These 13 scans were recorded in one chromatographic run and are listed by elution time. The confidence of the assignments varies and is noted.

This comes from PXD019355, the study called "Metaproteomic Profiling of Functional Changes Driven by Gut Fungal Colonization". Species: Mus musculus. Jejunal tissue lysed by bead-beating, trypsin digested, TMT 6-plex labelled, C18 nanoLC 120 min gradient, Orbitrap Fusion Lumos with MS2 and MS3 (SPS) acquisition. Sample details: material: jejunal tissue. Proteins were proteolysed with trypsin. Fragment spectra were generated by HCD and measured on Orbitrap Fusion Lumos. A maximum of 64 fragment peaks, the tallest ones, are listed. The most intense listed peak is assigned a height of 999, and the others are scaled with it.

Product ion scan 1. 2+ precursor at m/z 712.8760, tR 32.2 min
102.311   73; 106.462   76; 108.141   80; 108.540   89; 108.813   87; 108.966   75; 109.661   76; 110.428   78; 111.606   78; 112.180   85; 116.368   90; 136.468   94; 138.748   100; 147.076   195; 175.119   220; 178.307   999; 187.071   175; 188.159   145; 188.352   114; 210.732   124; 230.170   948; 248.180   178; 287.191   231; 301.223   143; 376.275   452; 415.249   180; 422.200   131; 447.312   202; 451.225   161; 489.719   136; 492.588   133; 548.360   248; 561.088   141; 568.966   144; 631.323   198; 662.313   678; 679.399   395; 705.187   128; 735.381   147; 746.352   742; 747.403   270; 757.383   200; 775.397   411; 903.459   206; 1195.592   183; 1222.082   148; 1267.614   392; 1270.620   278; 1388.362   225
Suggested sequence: (+229.16)-GQSEDMTAK(+229.16)
Probability correct: 99%
Matched intensity: 32%
Source protein: Plectin (Plec, Q9QXS1)
Ion assignments: {"whole tag": 230.170, "b1": 287.191, "y1": 376.275, "b2": 415.249, "y2": 447.312, "y3": 548.360, "b4": 631.323, "y4": 679.399, "b5": 746.352}

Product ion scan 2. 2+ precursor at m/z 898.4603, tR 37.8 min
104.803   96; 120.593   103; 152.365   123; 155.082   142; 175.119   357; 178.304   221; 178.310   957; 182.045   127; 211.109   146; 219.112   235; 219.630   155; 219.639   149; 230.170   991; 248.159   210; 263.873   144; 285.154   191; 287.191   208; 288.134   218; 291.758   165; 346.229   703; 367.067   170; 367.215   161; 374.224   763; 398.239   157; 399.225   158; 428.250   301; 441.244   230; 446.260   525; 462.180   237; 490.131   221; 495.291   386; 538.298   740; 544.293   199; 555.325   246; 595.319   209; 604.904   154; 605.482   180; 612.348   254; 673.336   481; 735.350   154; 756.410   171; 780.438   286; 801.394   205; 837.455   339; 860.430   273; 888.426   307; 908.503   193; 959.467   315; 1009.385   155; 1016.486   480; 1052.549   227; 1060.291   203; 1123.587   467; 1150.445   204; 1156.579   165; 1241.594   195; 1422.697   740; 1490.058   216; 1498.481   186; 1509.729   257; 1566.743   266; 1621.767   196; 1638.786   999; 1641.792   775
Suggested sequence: (+229.16)-GSP(+15.99)GEAGSAGPAGPP(+15.99)GLR
Probability correct: 75%
Ion assignments: {"internal-GP": 155.082, "y1": 175.119, "internal-PP(+15.99)": 211.109, "whole tag": 230.170, "b1": 287.191, "a2": 346.229, "b2": 374.224, "y4-NH3": 441.244, "y5-NH3": 538.298, "b4": 544.293, "y5": 555.325, "y6-NH3": 595.319, "y6": 612.348, "b5": 673.336, "y8": 780.438, "b7": 801.394, "y9": 837.455, "a8": 860.430, "b8": 888.426, "b9": 959.467, "b10": 1016.486, "y12": 1052.549, "y13": 1123.587, "b13": 1241.594, "y16": 1422.697, "y17": 1509.729}

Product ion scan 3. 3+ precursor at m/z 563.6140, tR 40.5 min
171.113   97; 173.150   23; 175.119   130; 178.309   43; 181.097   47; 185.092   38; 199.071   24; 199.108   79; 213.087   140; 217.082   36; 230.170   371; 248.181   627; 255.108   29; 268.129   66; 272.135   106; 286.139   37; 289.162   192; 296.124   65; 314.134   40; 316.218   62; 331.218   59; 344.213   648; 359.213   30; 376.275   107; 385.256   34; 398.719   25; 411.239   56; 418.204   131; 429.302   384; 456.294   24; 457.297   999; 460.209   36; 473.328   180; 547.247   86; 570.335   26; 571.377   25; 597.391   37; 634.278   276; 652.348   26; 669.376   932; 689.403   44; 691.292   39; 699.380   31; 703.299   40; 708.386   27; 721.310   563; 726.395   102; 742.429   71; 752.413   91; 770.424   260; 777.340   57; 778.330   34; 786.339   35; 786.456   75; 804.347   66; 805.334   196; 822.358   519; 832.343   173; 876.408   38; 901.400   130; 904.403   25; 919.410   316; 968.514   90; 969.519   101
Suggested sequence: (+229.16)-NIPDTPTSSEENR
Probability correct: 99%
Matched intensity: 77%
Source protein: Sucrase-isomaltase, intestinal (Sis, F8VQM5)
Ion assignments: {"internal-TP-CO": 171.113, "y1": 175.119, "internal-TP-H2O": 181.097, "internal-PD-CO": 185.092, "internal-DT-H2O": 199.071, "internal-TP": 199.108, "internal-PD": 213.087, "internal-DT": 217.082, "whole tag": 230.170, "internal-PTS-H2O": 268.129, "y2-NH3": 272.135, "internal-PTS": 286.139, "y2": 289.162, "internal-PDT-H2O": 296.124, "internal-PDT": 314.134, "a1": 316.218, "b1": 344.213, "y3": 418.204, "a2": 429.302, "b2": 457.297, "y8(2+)": 460.209, "y4": 547.247, "y5": 634.278, "b4-NH3": 652.348, "b4": 669.376, "y6-H2O": 703.299, "y6": 721.310, "a5": 742.429, "b5-H2O": 752.413, "b5": 770.424, "y7-H2O": 804.347, "y7-NH3": 805.334, "y7": 822.358, "y8-H2O": 901.400, "y8": 919.410}

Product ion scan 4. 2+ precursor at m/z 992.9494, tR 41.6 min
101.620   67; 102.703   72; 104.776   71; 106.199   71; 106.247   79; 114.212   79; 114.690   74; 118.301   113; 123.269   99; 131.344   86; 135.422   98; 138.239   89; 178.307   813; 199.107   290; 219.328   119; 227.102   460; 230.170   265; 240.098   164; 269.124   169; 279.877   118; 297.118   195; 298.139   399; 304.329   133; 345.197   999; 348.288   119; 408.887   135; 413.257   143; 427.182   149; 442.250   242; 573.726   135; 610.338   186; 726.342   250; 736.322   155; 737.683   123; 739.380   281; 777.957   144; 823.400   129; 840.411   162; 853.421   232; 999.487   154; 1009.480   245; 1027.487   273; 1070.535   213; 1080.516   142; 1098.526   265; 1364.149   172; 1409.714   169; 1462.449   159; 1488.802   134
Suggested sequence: (+229.16)-DPPAENSSAPEAEQGGAE
Probability correct: 90%
Matched intensity: 42%
Source protein: Y-box-binding protein 1 (Ybx1, P62960)
Ion assignments: {"whole tag": 230.170, "internal-PAE": 298.139, "b1": 345.197, "internal-PEAE": 427.182, "b2": 442.250, "b4": 610.338, "b5": 739.380, "b6": 853.421, "a8": 999.487, "b8-H2O": 1009.480, "b8": 1027.487, "a9": 1070.535, "b9-H2O": 1080.516, "b9": 1098.526}

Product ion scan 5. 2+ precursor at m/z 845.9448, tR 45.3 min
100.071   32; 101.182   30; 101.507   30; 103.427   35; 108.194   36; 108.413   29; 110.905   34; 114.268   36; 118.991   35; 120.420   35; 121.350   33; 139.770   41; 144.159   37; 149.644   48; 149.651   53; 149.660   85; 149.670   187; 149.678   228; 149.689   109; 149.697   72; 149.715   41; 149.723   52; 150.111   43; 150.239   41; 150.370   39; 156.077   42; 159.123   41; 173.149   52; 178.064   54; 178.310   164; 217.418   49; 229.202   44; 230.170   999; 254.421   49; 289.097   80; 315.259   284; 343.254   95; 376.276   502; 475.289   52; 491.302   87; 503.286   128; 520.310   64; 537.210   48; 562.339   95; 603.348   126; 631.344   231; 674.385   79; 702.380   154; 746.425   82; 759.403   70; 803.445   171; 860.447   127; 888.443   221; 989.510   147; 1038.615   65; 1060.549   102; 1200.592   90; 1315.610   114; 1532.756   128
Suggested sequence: (+229.16)-IC(+57.02)QAGEGPSADK(+229.16)
Probability correct: 99%
Matched intensity: 64%
Source protein: Polymeric immunoglobulin receptor (Pigr, O70570)
Ion assignments: {"whole tag": 230.170, "internal-C(+57.02)Q": 289.097, "a1": 315.259, "b1": 343.254, "y1": 376.276, "a2": 475.289, "y2": 491.302, "b2": 503.286, "y3": 562.339, "a3": 603.348, "b3": 631.344, "a4": 674.385, "b4": 702.380, "y5": 746.425, "b5": 759.403, "y6": 803.445, "a6": 860.447, "b6": 888.443, "y8": 989.510, "y9": 1060.549, "b10": 1200.592, "b11": 1315.610}

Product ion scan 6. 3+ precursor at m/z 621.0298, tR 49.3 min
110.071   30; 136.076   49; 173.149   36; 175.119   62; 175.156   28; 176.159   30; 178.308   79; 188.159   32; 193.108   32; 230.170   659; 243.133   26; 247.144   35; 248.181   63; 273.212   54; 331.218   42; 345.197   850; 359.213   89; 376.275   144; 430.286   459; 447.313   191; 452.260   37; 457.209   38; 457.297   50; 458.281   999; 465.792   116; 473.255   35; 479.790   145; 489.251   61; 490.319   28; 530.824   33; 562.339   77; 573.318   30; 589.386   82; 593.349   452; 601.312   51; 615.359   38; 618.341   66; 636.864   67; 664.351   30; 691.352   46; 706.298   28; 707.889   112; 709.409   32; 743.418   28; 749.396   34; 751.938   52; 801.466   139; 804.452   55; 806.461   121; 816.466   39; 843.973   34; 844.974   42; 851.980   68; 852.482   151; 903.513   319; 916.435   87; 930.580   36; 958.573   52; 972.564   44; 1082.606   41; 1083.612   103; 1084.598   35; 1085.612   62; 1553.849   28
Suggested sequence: (+229.16)-ENQK(+229.16)PPFDAK(+229.16)
Probability correct: 99%
Matched intensity: 38%
Source protein: NADPH--cytochrome P450 reductase (Por, P37040)
Ion assignments: {"whole tag": 230.170, "a1": 331.218, "b1": 359.213, "y1": 376.275, "y2-NH3": 430.286, "y2": 447.313, "y6(2+)": 452.260, "internal-PPFD": 457.209, "b2": 473.255, "b4(2+)": 479.790, "y3": 562.339, "a3": 573.318, "b3": 601.312, "parent-NH3(3+)": 615.359, "b8(2+)": 707.889, "y4": 709.409, "y9(2+)": 751.938, "y5": 806.461, "y6": 903.513, "a4": 930.580, "b4": 958.573}

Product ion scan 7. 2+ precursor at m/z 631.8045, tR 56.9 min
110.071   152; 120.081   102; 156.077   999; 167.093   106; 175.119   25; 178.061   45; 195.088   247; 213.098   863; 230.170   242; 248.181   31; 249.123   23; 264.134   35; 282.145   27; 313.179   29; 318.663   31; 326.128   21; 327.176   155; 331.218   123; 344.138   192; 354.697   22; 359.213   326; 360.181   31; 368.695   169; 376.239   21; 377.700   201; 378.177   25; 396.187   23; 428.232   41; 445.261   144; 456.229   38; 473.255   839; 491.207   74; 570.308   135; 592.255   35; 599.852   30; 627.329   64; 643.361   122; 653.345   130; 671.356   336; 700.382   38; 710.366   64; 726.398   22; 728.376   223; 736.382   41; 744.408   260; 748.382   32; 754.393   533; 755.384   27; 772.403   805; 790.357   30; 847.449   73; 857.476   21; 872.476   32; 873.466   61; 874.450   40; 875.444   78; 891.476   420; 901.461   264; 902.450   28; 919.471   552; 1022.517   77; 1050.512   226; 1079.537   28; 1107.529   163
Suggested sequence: (+229.16)-ENPTTFMGH
Probability correct: 99%
Matched intensity: 82%
Source protein: Albumin (Alb, P07724)
Ion assignments: {"Imm-H": 110.071, "Imm-F": 120.081, "y1": 156.077, "y2-H2O": 195.088, "y2": 213.098, "whole tag": 230.170, "internal-TF": 249.123, "y3-H2O": 326.128, "a1": 331.218, "y3": 344.138, "b1": 359.213, "a2": 445.261, "b2-NH3": 456.229, "b2": 473.255, "y4": 491.207, "b3": 570.308, "y5": 592.255, "a4": 643.361, "b4-H2O": 653.345, "b4": 671.356, "a5": 744.408, "b5-H2O": 754.393, "b5": 772.403, "y7": 790.357, "a6": 891.476, "b6-H2O": 901.461, "b6-NH3": 902.450, "b6": 919.471, "a7": 1022.517, "b7": 1050.512, "a8": 1079.537, "b8": 1107.529}

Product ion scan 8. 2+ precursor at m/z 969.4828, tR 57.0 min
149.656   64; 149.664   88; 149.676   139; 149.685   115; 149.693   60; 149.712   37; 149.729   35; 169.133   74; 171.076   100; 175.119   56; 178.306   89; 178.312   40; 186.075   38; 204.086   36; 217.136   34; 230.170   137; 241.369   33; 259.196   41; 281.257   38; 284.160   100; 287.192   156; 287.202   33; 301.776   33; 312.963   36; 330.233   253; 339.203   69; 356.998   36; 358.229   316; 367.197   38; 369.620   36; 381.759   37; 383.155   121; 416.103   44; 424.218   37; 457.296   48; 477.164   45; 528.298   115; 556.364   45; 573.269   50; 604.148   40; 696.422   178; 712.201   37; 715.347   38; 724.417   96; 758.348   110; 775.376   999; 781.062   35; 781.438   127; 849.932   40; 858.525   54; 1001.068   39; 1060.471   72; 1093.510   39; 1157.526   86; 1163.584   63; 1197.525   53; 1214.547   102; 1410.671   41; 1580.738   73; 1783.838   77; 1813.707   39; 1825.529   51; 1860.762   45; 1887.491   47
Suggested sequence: (+229.16)-GAP(+15.99)GPVGPP(+15.99)GDP(+15.99)GLMGER
Probability correct: 35%
Competing matches: (+229.16)-GAP(+15.99)GPVGPP(+15.99)GDPGLM(+15.99)GER (5%)
Same sequence; the site is what is uncertain.
Ion assignments, taking the likeliest candidate: {"internal-P(+15.99)G": 171.076, "y1": 175.119, "whole tag": 230.170, "a1": 259.196, "internal-P(+15.99)GL": 284.160, "b1": 287.192, "a2": 330.233, "b2": 358.229, "internal-P(+15.99)GPV": 367.197, "internal-PP(+15.99)GD": 383.155, "internal-P(+15.99)GPVG": 424.218, "b4": 528.298, "a6": 696.422, "b6": 724.417, "y7-NH3": 758.348, "y7": 775.376, "b7": 781.438, "y10": 1060.471, "y11": 1157.526, "b11": 1163.584, "y12-NH3": 1197.525, "y12": 1214.547, "y14": 1410.671, "y16": 1580.738}

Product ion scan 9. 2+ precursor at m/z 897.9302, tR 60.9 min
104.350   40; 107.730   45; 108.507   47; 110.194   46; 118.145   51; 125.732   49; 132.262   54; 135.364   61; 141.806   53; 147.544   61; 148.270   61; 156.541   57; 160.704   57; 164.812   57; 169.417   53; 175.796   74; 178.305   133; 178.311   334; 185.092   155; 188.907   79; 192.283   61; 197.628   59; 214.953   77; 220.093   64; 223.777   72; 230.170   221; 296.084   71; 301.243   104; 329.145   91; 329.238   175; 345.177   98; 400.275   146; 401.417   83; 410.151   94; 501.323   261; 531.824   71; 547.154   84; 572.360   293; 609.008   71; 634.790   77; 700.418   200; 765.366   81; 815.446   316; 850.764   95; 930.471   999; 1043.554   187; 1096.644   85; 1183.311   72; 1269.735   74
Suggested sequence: (+229.16)-VATAQDDITGDGTTSN
Probability correct: 99%
Matched intensity: 50%
Source protein: T-complex protein 1 subunit zeta (Cct6a, P80317)
Ion assignments: {"y2": 220.093, "whole tag": 230.170, "a1": 301.243, "b1": 329.238, "b2": 400.275, "b3": 501.323, "b4": 572.360, "b5": 700.418, "b6": 815.446, "b7": 930.471, "b8": 1043.554}

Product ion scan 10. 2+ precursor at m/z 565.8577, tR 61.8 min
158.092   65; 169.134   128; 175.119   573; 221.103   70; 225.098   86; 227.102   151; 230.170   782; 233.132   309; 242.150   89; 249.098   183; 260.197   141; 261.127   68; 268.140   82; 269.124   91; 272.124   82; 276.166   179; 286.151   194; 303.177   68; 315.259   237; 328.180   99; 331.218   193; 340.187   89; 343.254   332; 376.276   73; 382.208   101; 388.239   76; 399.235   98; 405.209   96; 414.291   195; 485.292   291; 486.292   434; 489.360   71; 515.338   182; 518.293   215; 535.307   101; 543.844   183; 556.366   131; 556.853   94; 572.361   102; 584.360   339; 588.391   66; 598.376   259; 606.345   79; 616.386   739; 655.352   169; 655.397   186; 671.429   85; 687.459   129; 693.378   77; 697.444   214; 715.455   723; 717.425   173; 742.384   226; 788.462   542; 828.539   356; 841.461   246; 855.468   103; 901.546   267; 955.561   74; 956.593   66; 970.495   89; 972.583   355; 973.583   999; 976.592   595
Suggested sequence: (+229.16)-LATTVLQR
Probability correct: 99%
Matched intensity: 44%
Source protein: Microsomal triglyceride transfer protein large subunit (Mttp, O08601)
Ion assignments: {"y1-NH3": 158.092, "y1": 175.119, "whole tag": 230.170, "y2-NH3": 286.151, "y2": 303.177, "a1": 315.259, "b1": 343.254, "y3-NH3": 399.235, "b2": 414.291, "b3": 515.338, "parent-H2O(2+)": 556.853, "a4": 588.391, "b4-H2O": 598.376, "b4": 616.386, "a5": 687.459, "b5-H2O": 697.444, "b5": 715.455, "y6": 717.425, "y7": 788.462, "b6": 828.539, "b7": 956.593}

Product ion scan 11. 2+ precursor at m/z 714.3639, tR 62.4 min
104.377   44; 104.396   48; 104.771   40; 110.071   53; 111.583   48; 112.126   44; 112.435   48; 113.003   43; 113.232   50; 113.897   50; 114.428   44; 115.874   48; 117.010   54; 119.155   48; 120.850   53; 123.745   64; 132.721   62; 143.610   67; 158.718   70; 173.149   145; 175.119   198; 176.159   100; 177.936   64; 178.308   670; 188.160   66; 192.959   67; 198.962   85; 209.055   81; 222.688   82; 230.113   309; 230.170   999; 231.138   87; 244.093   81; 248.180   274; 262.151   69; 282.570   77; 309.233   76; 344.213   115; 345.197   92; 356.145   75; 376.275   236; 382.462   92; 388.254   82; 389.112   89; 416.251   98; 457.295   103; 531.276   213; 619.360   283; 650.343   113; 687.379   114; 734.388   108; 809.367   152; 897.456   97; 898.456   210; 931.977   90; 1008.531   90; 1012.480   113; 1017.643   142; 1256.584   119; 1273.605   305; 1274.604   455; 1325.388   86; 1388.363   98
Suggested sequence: (+229.16)-WDYDK(+229.16)NE
Probability correct: 50%
Ion assignments: {"whole tag": 230.170, "y2-H2O": 244.093, "a1": 388.254, "b1": 416.251, "b2": 531.276, "y3": 619.360, "y4": 734.388, "b4": 809.367, "y5": 897.456, "y6": 1012.480}

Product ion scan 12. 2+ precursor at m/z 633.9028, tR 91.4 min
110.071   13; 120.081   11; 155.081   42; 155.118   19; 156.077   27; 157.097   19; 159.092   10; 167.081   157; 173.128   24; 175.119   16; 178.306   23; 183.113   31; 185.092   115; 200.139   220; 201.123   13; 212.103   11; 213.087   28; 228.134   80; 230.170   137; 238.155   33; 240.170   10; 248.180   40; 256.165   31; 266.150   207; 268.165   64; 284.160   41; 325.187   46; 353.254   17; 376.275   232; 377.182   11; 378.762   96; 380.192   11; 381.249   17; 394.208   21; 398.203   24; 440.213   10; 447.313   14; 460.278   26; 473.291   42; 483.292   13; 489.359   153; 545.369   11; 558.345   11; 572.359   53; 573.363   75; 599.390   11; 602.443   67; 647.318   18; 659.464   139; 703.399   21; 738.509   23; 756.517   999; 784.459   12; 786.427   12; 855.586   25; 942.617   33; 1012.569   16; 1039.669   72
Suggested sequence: NLPSVPGLLK(+229.16)
Probability correct: 99%
Matched intensity: 79%
Source protein: Amine oxidase [flavin-containing] A (Maoa, Q64133)
Ion assignments: {"internal-PG": 155.081, "internal-PS-CO": 157.097, "internal-PS-H2O": 167.081, "internal-PS": 185.092, "a2": 200.139, "b2": 228.134, "whole tag": 230.170, "internal-PSV-H2O": 266.150, "internal-PGL": 268.165, "internal-PSV": 284.160, "b3": 325.187, "y1": 376.275, "y5(2+)": 378.762, "internal-PGLL": 381.249, "b4-H2O": 394.208, "y2": 489.359, "y3": 602.443, "y4": 659.464, "y5": 756.517, "y6": 855.586, "y7": 942.617, "y8": 1039.669}

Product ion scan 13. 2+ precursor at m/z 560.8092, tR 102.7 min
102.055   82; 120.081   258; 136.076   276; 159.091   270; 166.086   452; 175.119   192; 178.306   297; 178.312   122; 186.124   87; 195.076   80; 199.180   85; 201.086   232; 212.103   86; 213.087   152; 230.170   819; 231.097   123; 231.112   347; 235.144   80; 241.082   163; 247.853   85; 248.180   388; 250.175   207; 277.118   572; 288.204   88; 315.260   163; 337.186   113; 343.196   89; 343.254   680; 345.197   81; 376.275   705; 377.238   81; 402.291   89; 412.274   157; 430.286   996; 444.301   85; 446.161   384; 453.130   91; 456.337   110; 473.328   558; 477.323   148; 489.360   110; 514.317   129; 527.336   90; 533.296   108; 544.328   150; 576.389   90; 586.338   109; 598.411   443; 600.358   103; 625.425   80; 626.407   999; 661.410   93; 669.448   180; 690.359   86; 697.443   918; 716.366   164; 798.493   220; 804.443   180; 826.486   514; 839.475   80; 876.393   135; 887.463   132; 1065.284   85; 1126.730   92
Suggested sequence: (+229.16)-LSPVAEEF
Probability correct: 99%
Matched intensity: 50%
Source protein: Apolipoprotein A-I (Apoa1, Q00623)
Ion assignments: {"Imm-E": 102.055, "Imm-F": 120.081, "y1": 166.086, "whole tag": 230.170, "y2-H2O": 277.118, "a1": 315.260, "b1": 343.254, "a2": 402.291, "b2-H2O": 412.274, "b2": 430.286, "b3": 527.336, "a4": 598.411, "b4": 626.407, "a5": 669.448, "b5": 697.443, "a6": 798.493, "b6": 826.486}